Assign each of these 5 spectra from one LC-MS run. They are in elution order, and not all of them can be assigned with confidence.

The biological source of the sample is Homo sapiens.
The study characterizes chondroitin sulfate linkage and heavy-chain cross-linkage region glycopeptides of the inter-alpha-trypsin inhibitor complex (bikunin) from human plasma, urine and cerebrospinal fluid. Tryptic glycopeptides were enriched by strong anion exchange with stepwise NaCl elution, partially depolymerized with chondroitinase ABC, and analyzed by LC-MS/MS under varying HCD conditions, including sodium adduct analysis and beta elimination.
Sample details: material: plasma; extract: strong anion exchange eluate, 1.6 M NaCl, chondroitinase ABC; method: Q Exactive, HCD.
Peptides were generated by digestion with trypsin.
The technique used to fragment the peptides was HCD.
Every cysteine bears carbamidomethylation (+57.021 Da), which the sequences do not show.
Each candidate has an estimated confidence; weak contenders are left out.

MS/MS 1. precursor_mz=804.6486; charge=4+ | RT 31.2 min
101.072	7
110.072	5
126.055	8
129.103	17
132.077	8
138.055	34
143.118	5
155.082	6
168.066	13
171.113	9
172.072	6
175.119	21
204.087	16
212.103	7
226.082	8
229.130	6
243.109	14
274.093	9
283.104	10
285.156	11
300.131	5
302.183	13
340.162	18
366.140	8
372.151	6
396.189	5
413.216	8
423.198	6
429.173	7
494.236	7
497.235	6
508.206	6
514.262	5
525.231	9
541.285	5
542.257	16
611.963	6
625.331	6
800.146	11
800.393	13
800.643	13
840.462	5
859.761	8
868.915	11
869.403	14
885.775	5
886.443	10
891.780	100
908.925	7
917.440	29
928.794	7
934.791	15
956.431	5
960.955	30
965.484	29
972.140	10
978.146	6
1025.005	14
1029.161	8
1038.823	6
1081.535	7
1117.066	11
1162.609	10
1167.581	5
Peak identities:
- 101.072: immonium Q
- 110.072: immonium H
- 143.118: a2
- 155.082: PG internal
- 171.113: b2
- 172.072: GN internal
- 175.119: y1
- 212.103: PGG internal
- 243.109: NQ internal
- 285.156: b3
- 300.131: GNQ internal
- 340.162: PGGQ internal
- 372.151: NQE internal
- 396.189: b4-NH3
- 413.216: b4
- 429.173: GNQE internal
- 514.262: a5
- 525.231: b5-NH3
- 541.285: y4
- 542.257: b5
- 611.963: y16+++
- 800.146: precursor-NH3++++
- 800.393: precursor-NH3++++ isotope
- 800.643: precursor-NH3++++ 2nd isotope
- 868.915: y15++
- 891.780: y25+++
- 908.925: y16-NH3++
- 917.440: y16++
- 934.791: b27+++
- 960.955: y17++
- 965.484: y8
- 1025.005: y18++
- 1081.535: y19++
- 1117.066: y20++
- 1167.581: y21++
Call: LGNQEPGGQTALKSPPGVCSRDPTPEQTHR with an M+1 precursor
Reliability: good, 85%
Other candidates: none of these - speculative, 15%
Theoretical neutral mass: 3213.5585 Da; Explained intensity: 64%; Cleavages seen: 15 of 29

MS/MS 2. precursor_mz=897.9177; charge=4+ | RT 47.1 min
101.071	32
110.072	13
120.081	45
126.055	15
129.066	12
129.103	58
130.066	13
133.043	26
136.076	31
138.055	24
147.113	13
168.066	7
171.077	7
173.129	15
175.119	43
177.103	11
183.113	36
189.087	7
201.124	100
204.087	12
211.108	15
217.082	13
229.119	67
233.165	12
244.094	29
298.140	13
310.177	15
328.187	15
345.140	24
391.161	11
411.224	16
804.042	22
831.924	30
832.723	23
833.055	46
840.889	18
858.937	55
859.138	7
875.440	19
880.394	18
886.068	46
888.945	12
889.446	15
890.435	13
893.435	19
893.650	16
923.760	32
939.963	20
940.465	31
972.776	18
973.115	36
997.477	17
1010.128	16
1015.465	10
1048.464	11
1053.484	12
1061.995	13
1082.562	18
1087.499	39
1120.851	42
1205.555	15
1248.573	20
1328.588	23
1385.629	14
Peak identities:
- 101.071: immonium Q
- 120.081: immonium F
- 129.066: GA internal
- 133.043: immonium C(cam)
- 175.119: y1
- 189.087: TD-CO internal
- 201.124: a2
- 211.108: b2-H2O
- 217.082: TD internal
- 229.119: b2
- 244.094: DQ internal
- 310.177: b3-H2O
- 328.187: b3
- 345.140: TDQ internal
- 391.161: DQF internal
- 411.224: b4-H2O
- 831.924: y15++
- 832.723: y23+++
- 833.055: y23+++ isotope
- 875.440: y16++
- 886.068: y24+++
- 923.760: y25+++
- 939.963: y17++
- 940.465: y17++ isotope
- 972.776: y26+++
- 973.115: y26+++ isotope
- 997.477: y18++
- 1015.465: y27+++
- 1053.484: y19-NH3++
- 1061.995: y19++
- 1087.499: y29+++
- 1248.573: y23++
- 1328.588: y24++
Call: EVVTDQFLCSGTQEDESPCKGESGGAVFLERR with an M+1 precursor
Reliability: fair, 80%
Other candidates: EVVTDQ[+0.9840]FLCSGTQEDESPCKGESGGAVFLERR - speculative, 5%; none of these - speculative, 15%

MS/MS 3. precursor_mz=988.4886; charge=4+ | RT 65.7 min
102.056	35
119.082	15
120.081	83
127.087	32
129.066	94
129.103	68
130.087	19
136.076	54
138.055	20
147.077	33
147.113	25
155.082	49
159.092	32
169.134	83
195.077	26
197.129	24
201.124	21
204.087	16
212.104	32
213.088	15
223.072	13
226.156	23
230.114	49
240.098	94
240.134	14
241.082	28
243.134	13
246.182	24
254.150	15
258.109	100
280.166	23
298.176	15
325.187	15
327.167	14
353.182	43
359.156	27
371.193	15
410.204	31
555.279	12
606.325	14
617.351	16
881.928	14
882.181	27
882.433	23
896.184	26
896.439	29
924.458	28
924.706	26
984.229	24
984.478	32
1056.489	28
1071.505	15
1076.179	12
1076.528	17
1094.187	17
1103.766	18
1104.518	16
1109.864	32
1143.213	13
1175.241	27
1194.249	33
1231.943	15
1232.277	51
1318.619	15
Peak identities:
- 102.056: a1
- 120.081: immonium F
- 127.087: GP-CO internal
- 129.103: y1-H2O
- 130.087: y1-NH3
- 147.113: y1
- 155.082: GP internal
- 159.092: immonium W
- 169.134: PV-CO internal
- 197.129: PV internal
- 201.124: VT internal
- 230.114: a2
- 240.098: b2-H2O
- 241.082: b2-NH3
- 243.134: LE internal
- 246.182: y2
- 254.150: GPV internal
- 258.109: b2
- 280.166: PVT-H2O internal
- 298.176: PVT internal
- 353.182: b3-H2O
- 359.156: TQE internal
- 371.193: b3
- 410.204: b4-H2O
- 555.279: PVTQE internal
- 606.325: b6-H2O
- 617.351: y5
- 984.229: precursor-NH3++++
- 984.478: precursor-NH3++++ isotope
- 1076.179: y26+++
- 1076.528: y9-H2O
- 1109.864: y27+++
- 1175.241: y29+++
- 1194.249: y30+++
- 1231.943: y31+++
- 1232.277: y31+++ isotope
Call: EQLGPVTQEFWDNLEKETEGLRQEM[+15.9949]SKDLEEVK
Reliability: good, 90%
Theoretical neutral mass: 3949.8891 Da; Explained intensity: 64%; Cleavages seen: 8 of 32

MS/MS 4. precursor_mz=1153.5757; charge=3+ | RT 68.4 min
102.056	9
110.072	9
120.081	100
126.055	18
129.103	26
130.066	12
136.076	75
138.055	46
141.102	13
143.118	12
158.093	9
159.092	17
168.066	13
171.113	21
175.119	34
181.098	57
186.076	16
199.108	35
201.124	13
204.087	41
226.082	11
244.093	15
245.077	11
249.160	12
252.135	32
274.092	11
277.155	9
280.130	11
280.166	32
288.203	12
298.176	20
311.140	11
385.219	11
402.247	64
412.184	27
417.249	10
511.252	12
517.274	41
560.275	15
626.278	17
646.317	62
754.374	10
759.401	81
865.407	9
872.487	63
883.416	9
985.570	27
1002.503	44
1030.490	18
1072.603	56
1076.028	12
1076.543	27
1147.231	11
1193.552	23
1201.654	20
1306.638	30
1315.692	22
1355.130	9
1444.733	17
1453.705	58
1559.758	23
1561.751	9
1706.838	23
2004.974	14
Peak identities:
- 102.056: immonium E
- 120.081: immonium F
- 136.076: immonium Y
- 158.093: y1-NH3
- 171.113: PT-CO internal
- 175.119: y1
- 181.098: PT-H2O internal
- 199.108: PT internal
- 201.124: TV internal
- 226.082: EN-H2O internal
- 244.093: EN internal
- 245.077: DE internal
- 249.160: YL-CO internal
- 277.155: YL internal
- 280.166: PTV-H2O internal
- 288.203: y2
- 298.176: PTV internal
- 311.140: FY internal
- 385.219: y3-NH3
- 402.247: y3
- 517.274: y4
- 560.275: PTVFD internal
- 646.317: y5
- 759.401: y6
- 872.487: y7
- 985.570: y8
- 1002.503: y17++
- 1072.603: y9
- 1076.028: y18++
- 1201.654: y10
- 1315.692: y11
- 1444.733: y12
- 1559.758: y13
- 1706.838: y14
Call: [+42.0106]-QKDVDKEFYLFPTVFDENESLLLEDNIR
Reliability: firm, 99%
Theoretical neutral mass: 3457.6929 Da; Explained intensity: 65%; Cleavages seen: 16 of 27

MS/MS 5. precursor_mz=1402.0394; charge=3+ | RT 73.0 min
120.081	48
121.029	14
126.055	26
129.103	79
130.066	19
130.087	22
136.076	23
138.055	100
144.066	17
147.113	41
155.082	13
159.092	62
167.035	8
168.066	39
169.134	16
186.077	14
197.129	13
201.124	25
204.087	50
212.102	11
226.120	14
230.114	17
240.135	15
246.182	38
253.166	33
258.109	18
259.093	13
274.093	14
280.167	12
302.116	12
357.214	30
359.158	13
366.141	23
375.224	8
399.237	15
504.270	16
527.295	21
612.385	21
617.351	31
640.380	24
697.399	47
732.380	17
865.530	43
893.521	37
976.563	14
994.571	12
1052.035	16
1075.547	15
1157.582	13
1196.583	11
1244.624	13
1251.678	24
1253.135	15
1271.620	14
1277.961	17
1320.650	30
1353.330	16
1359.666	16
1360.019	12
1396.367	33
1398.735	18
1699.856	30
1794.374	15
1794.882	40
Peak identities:
- 120.081: immonium F
- 129.103: y1-H2O
- 130.087: y1-NH3
- 147.113: y1
- 155.082: GP internal
- 159.092: immonium W
- 169.134: PV-CO internal
- 197.129: PV internal
- 201.124: VT internal
- 212.102: TQ-H2O internal
- 230.114: TQ internal
- 246.182: y2
- 253.166: b2-NH3
- 258.109: EQ internal
- 259.093: EE internal
- 302.116: WD internal
- 357.214: y3-H2O
- 359.158: TQE internal
- 375.224: y3
- 399.237: b3
- 504.270: y4
- 527.295: b4
- 612.385: a5
- 617.351: y5
- 640.380: b5
- 697.399: b6
- 732.380: y6
- 865.530: a8
- 893.521: b8
- 976.563: b9-H2O
- 994.571: b9
- 1244.624: y21-NH3++
- 1251.678: b11
- 1253.135: y21++
- 1396.367: precursor-NH3+++
- 1398.735: b12
- 1699.856: b14
- 1794.374: b30++
- 1794.882: b30++ isotope
Call: LREQLGPVTQEFWDNLEKETEGLRQEMSKDLEEVK
Reliability: good, 90%
Theoretical neutral mass: 4203.0794 Da; Explained intensity: 65%; Cleavages seen: 15 of 34